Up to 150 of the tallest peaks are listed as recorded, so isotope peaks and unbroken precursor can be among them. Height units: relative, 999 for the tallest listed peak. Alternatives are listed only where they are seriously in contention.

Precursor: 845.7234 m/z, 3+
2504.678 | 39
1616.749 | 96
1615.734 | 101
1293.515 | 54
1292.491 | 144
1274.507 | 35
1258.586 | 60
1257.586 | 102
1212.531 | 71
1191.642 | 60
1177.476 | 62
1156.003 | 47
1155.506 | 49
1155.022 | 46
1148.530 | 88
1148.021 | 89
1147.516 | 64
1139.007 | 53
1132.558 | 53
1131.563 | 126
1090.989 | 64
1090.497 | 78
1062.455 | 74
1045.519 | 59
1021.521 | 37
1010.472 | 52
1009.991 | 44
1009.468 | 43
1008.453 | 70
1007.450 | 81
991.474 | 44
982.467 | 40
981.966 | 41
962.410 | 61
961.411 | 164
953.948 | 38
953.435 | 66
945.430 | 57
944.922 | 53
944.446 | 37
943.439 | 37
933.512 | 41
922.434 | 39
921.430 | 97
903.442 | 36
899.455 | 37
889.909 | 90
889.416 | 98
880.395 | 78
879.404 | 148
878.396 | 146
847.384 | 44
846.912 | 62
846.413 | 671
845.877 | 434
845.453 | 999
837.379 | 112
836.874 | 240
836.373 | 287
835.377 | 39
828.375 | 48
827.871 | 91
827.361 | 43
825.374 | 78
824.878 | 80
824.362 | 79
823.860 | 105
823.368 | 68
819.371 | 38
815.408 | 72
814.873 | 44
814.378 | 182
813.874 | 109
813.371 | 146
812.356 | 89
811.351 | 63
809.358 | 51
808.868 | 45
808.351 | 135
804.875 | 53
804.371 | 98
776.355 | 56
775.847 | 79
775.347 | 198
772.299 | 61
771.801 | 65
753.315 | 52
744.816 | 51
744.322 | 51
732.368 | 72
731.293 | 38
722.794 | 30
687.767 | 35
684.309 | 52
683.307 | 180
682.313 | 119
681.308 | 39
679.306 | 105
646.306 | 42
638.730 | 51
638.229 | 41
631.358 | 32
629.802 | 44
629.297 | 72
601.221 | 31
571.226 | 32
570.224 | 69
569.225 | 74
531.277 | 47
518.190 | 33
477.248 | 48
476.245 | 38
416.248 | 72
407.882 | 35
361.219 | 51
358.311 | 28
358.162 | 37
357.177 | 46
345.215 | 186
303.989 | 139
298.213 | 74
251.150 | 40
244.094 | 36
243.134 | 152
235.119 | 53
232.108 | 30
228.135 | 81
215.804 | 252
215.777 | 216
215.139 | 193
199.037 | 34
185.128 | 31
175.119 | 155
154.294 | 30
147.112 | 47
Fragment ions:
- 147.11: y1+
- 1045.52: y9+
- 1257.59: y11+
- 629.30: y11++
- 775.35: y13++
- 824.88: y14++
- 889.42: y15++
- 953.44: y16++
- 1009.99: y17++
- 228.14: b2+
- 357.18: b3+
- 880.40: y15-H2O++
- 944.92: y16-NH3++
- 629.80: y11++ isotope
- 775.85: y13++ isotope
- 776.36: y13++ 2nd isotope
- 825.37: y14++ isotope
- 945.43: y16-NH3++ isotope
- 1258.59: y11+ isotope
Candidate: LNEC(cam)LQEVYEPDWPGRDEASK
Conf.: 0.90
PTMs: carbamidomethylation on C4
Formula: C109H163N29O39S
Calculated mass: 2534.1384 Da
Error: +3.9 ppm
Explained intensity: 12%
Bonds covered: 10 of 20
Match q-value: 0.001
Source protein: Myc box-dependent-interacting protein 1 (BIN1, E1BNG8)
Location: 82-102
Measured neutral mass: 2534.148 Da
Order not shown by the fragments: L1-N2, Y9-E10, P11-D12, W13-S20

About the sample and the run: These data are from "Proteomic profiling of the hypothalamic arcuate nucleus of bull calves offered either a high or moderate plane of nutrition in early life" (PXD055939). The biological source of the sample is Bos taurus. Experimental condition: material: hypothalamic arcuate nucleus. Enzyme: trypsin. The peptide ions were fragmented by HCD; the mass spectrometer was Q Exactive HF.